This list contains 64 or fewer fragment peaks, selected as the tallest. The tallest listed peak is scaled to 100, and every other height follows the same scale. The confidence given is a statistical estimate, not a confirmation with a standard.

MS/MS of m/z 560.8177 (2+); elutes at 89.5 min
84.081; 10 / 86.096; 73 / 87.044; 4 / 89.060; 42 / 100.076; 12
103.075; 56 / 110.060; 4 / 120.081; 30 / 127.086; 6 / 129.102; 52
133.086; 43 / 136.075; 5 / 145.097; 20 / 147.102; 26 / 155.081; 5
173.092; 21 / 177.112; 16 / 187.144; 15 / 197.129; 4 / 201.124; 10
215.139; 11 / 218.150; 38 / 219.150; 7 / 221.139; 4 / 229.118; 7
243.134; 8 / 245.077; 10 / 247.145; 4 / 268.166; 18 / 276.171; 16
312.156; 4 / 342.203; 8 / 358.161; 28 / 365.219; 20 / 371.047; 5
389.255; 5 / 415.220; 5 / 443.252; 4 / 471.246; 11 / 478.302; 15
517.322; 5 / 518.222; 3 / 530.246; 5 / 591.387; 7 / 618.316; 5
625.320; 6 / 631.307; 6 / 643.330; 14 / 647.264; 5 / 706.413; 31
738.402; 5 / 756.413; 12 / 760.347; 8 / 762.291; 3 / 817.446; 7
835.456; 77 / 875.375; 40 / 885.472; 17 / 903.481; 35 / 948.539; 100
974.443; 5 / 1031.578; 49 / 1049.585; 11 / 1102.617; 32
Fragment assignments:
  218.150 y2 +KA
  365.219 y3 +F
  478.302 y4 +L
  591.387 y5 +I
  706.413 y6 +D
  835.456 y7 +E
  948.539 y8 +I
  1049.585 y9 +T
  173.092 b2 +AT
  415.220 b4 +IE
  530.246 b5 +D
  643.330 b6 +I
  756.413 b7 +L
  903.481 b8 +F
  1031.578 b9 +K
  201.124 y2-NH3
  817.446 y7-H2O
  155.081 b2-H2O
  268.166 b3-H2O
  625.320 b6-H2O
  738.402 b7-H2O
  885.472 b8-H2O
  145.097 a2
  187.144 internal TI-CO
  197.129 internal TI-H2O
  215.139 internal TI
  229.118 internal DI
  243.134 internal IE
  245.077 internal ED
  276.171 internal FK
  342.203 internal DIL
  358.161 internal IED
  389.255 internal LFK
  471.246 internal IEDI
  84.081 K-NH3 immonium
  86.096 L/I immonium
  120.081 F immonium
What it could be:
#1 ATIEDILFKA, probability 99%
Calculated monoisotopic mass: 1119.6176 Da
Intensity explained: 65%
Backbone bonds with an ion: 9 of 9
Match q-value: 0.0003
Measured neutral mass: 1119.621 Da
Residues whose order the peaks leave open: none

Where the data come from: Sample organism: Homo sapiens. The sample: run type: fraction series; strain: SK-N-MC expressing HLA-A*02:01; material: cells; health: Ewing sarcoma; treatment: untreated; extract: HLA class I peptides (bb7.2 immunoprecipitation); fraction: 5. Prep note: protease digestion skipped. The instrument was Orbitrap Fusion.